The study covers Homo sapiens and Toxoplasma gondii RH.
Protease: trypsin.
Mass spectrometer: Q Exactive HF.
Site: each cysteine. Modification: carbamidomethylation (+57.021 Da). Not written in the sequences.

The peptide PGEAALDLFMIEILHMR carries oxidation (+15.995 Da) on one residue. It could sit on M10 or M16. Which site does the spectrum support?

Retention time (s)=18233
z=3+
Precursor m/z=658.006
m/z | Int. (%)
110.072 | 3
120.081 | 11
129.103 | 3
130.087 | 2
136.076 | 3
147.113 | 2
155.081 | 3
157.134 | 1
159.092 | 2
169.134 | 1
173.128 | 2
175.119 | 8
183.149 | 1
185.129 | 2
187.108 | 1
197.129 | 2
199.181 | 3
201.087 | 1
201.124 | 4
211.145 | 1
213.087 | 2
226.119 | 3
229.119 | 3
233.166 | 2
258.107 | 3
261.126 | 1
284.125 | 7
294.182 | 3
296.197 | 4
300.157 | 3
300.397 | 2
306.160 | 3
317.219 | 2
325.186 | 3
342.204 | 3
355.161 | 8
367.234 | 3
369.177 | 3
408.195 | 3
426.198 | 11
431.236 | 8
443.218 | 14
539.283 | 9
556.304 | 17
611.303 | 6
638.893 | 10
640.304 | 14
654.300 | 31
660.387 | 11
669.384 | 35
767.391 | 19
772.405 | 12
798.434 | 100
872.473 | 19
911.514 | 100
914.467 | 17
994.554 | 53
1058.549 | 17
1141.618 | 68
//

Placement on M10 fits y5 at 669.384, y6 at 798.434 and y7 at 911.514; placement on M16 does not. Site assignment: M10 (PGEAALDLFM(+15.99)IEILHMR).

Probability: 99%
Peak assignments:
ion	m/z
y1	175.119
y2	306.160
y3	443.218
y4	556.304
y5	669.384
y6	798.434
y7	911.514
y8	1058.549
b2	155.081
b3	284.125
b4	355.161
b5	426.198
b6	539.283
b8	767.391
b9	914.467
y8-64	994.554
y9-64	1141.618
internal AL-28	157.134
internal AL	185.129
internal EA	201.087
internal LD-28	201.124
internal LD	229.119
internal GEA	258.107
internal M(+15.99)I	261.126
internal ALD	300.157
internal LDL	342.204
internal LFM(+15.99)	408.195
imm(H)	110.072
imm(F)	120.081